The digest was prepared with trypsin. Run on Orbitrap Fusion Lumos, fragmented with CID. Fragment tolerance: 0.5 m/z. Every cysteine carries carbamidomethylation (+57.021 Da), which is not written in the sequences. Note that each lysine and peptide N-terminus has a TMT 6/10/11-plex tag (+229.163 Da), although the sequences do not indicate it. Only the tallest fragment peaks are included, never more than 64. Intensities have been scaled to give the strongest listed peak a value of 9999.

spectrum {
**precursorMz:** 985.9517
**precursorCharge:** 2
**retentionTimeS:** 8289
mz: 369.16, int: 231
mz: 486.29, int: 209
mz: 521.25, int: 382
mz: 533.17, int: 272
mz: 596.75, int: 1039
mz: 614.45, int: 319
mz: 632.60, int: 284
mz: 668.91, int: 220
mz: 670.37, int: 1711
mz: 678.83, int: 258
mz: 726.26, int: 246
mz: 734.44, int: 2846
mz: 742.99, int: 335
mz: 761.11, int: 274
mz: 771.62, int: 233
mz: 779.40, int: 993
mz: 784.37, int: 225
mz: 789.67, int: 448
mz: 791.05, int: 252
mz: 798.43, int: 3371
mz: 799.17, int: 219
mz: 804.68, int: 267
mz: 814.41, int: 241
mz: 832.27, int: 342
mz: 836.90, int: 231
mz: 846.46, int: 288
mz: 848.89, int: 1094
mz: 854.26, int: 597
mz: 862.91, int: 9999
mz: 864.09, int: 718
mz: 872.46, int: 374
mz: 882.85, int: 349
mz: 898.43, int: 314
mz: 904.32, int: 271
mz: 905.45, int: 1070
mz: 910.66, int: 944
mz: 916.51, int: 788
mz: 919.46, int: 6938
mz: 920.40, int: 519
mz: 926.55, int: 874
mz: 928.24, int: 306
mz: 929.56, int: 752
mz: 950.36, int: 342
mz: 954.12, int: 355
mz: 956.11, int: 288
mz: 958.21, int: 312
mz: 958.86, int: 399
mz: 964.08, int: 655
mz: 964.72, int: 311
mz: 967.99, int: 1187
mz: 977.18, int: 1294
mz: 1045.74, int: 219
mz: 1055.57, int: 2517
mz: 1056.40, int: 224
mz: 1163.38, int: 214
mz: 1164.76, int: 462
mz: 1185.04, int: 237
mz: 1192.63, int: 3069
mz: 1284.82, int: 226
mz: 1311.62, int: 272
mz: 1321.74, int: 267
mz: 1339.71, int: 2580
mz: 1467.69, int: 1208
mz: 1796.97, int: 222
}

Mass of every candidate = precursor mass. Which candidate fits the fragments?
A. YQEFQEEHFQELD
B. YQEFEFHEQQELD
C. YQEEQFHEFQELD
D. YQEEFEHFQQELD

D fits best.

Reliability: secure
Matched peaks: {"y7": 916.51, "y9 +FE": 1192.63, "b2 +YQ": 521.25, "b5 +EEF": 926.55, "b6 +E": 1055.57, "b8 +HF": 1339.71, "b8^2+": 670.37, "b9 +Q": 1467.69, "b9^2+": 734.44, "b10^2+ +Q": 798.43, "b11^2+ +E": 862.91, "b12^2+ +L": 919.46, "y4-18": 486.29, "b12-18^2+": 910.66, "y9^2+ or b7^2+": 596.75, "b4 or y6": 779.40, "parent-18^2+": 977.18, "b6 isotope": 1056.40}